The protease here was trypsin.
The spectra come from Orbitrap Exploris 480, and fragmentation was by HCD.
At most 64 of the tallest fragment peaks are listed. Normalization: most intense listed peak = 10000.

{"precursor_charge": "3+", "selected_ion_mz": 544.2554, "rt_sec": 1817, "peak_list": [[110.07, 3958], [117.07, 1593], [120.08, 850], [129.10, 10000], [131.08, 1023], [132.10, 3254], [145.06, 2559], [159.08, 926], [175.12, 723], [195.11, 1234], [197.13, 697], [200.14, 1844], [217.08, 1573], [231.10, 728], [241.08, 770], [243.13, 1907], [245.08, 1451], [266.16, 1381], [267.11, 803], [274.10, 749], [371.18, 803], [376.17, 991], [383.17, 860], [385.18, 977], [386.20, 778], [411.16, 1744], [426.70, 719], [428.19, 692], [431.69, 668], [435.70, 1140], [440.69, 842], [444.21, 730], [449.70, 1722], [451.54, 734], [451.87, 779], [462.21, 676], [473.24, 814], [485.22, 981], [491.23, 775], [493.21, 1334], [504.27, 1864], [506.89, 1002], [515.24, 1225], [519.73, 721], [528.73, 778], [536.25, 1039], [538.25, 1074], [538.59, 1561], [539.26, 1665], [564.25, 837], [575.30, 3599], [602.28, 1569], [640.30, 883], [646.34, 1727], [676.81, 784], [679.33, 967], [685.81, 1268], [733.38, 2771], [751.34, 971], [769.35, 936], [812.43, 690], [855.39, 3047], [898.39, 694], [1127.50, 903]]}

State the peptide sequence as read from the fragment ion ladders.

Precursor m/z 544.2554, charge 3+, neutral mass 1629.744 Da.

y series read C-terminus first; origin at water plus a proton (19.018):
y1 132.10: +113.08 = L/I
y3 376.17: +244.07 = a gap that could be D + E, or M(+15.99) + P
y4 504.27: +128.10 = K
y5 575.30: +71.03 = A
y6 646.34: +71.04 = A
y7 733.38: +87.04 = S
What remains between the final y ion and the whole peptide (MH+)? 897.37 = a gap (residues unknown)

For the b series, read from the N-terminus and start from a proton (1.007):
b2 145.06: +144.05 = a gap that could be G + S
b3 274.10: +129.04 = E
b4 411.16: +137.06 = H
b5 539.26: +128.10 = K
b6 640.30: +101.04 = T
b7 769.35: +129.05 = E
b8 898.39: +129.04 = E
b? 1127.50: +229.11 = a gap that could be Q + T

Together the steps give <144.05>EHKTEESAAK<244.07>L, with each open stretch written as its mass. Read L as L or I.

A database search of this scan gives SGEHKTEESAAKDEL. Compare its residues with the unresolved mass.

144.05 = SG (calculated 144.053)
244.07 = DE (calculated 244.070)
Peptide mass: 1629.748 Da (calculated).

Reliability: 99%
Ions assigned: 110.07 is imm H; 117.07 is a(2); 131.08 is SA-CO internal; 132.10 is y(1); 145.06 is b(2); 159.08 is SA internal; 200.14 is AK internal; 217.08 is ES internal; 231.10 is TE internal; 243.13 is y(2)-H2O; 245.08 is DE internal; 266.16 is HK internal; 267.11 is EH internal; 274.10 is b(3); 376.17 is y(3); 383.17 is a(4); 385.18 is b(7)++; 386.20 is AAKD internal; 411.16 is b(4); 440.69 is b(8)-H2O++; 444.21 is AKDE internal; 449.70 is b(8)++; 493.21 is b(9)++; 504.27 is y(4); 515.24 is y(14)+++; 519.73 is b(10)-H2O++; 528.73 is b(10)++; 538.25 is p-H2O+++; 538.59 is p-H2O+++ isotope; 539.26 is b(5); 564.25 is b(11)++; 575.30 is y(5); 640.30 is b(6); 646.34 is y(6); 676.81 is b(13)-H2O++; 679.33 is y(12)++; 685.81 is b(13)++; 733.38 is y(7); 751.34 is b(7)-H2O; 769.35 is b(7); 898.39 is b(8); 1127.50 is b(11)